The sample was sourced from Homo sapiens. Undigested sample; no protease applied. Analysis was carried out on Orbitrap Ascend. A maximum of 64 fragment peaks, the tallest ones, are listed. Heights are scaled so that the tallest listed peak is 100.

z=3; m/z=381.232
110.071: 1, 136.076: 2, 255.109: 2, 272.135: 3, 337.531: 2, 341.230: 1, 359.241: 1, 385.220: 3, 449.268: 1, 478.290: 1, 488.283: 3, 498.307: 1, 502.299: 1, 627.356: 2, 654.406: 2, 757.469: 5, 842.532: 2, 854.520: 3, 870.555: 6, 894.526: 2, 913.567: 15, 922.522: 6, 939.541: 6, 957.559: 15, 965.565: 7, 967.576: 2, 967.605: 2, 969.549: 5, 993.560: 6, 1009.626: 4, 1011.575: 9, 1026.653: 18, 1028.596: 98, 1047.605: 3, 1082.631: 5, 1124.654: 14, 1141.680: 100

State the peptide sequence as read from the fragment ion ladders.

Given a precursor m/z of 381.232 and a charge of 3+, the neutral mass equals 1140.674 Da.

y ions: C-terminus first, starting mass water plus a proton (19.018):
y? 359.241: +340.223 = an unassigned stretch
y? 488.283: +129.042 = E
y? 757.469: +269.186 = a gap, perhaps L/I + R
y? 870.555: +113.086 = L/I
y? 1026.653: +156.098 = R
Going from the last y ion to the whole peptide (MH+): 115.03 = D

b ions: N-terminus first, starting mass one proton (1.007):
b2 272.135: +271.128 = a gap, perhaps D + R
b3 385.220: +113.085 = L/I
b4 498.307: +113.087 = L/I
b5 654.406: +156.099 = R
b7 939.541: +285.135 = a gap, perhaps E + R, or V + W
MH+ minus water minus the last b ion: 184.13 = a gap, perhaps A + L/I

Across the two ladders, b 939.541 to the complement of y 359.241: 156.09 = R

So far the sequence reads DRLLRER(184.13 Da), with masses in place of the unread parts. Leu and Ile weigh the same, so both are written L.

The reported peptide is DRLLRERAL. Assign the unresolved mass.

184.13 Da is AL, whose residues add up to 184.121.
Total: 1140.673 Da calculated, 1140.674 Da from the precursor.

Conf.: 0.99
Explained peaks: 359.241 y3, 488.283 y4, 757.469 y6, 870.555 y7, 1026.653 y8, 272.135 b2, 385.220 b3, 498.307 b4, 654.406 b5, 939.541 b7, 341.230 y3-H2O, 627.356 y5-NH3, 1009.626 y8-NH3, 255.109 b2-NH3, 922.522 b7-NH3, 993.560 b8-NH3, 1141.680 prec